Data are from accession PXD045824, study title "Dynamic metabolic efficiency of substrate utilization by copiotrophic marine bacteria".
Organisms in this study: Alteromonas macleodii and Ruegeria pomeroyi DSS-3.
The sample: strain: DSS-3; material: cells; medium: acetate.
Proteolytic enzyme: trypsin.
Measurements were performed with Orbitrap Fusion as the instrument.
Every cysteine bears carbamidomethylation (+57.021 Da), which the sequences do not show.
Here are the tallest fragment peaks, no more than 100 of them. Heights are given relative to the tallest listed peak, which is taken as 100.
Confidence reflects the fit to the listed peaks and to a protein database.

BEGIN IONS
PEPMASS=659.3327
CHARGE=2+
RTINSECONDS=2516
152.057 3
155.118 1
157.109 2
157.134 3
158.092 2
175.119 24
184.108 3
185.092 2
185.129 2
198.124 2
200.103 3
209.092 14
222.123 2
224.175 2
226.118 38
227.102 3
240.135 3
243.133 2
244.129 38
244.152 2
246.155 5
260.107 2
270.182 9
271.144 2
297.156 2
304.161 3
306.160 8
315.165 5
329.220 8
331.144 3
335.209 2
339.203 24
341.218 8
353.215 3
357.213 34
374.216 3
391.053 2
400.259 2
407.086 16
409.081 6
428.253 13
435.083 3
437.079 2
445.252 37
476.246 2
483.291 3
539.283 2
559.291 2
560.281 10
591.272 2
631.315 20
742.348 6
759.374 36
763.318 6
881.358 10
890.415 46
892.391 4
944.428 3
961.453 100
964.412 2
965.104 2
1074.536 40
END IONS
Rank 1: DKIAMQADAQAR (prob. 0.99)
Mods: none; Calculated monoisotopic mass: 1316.6507 Da; Precursor error: +0.1 ppm; Protein match: phosphoenolpyruvate--protein phosphotransferase (SPO3034, Q5LP18); Position in protein: 416-427; Taxon: Ruegeria pomeroyi; Precursor neutral mass: 1316.651 Da
Ions assigned: 157.109: y1-H2O, 157.134: int. IA-CO, 158.092: y1-NH3, 175.119: y1, 185.129: int. IA, 200.103: int. QA, 226.118: b2-H2O, 227.102: b2-NH3, 244.129: b2, 246.155: y2, 260.107: int. MQ, 329.220: a3, 331.144: int. AMQ, 339.203: b3-H2O, 357.213: b3, 374.216: y3, 400.259: a4, 428.253: b4, 445.252: y4, 559.291: b5, 560.281: y5, 631.315: y6, 742.348: y7-NH3, 759.374: y7, 890.415: y8, 944.428: y9-NH3, 961.453: y9, 1074.536: y10